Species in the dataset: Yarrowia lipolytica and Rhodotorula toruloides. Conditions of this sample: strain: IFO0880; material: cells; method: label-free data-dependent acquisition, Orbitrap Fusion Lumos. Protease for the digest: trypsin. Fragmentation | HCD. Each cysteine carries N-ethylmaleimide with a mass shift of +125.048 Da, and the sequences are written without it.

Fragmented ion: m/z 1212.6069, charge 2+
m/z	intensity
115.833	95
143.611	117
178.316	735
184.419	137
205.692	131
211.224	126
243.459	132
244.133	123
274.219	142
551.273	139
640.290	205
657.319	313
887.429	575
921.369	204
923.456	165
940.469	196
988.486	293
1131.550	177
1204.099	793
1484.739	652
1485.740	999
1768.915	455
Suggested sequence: QIEGQTPSVPASVAATPNGAASQSR
Match confidence: about even
Lower-ranked matches: n/a
Measured neutral mass: 2423.199 Da
Assignments:
640.290  b6-NH3
657.319  b6
887.429  y9
940.469  b9
988.486  y10
1204.099  prec-NH3^2+
1484.739  y16
1485.740  y16 M+1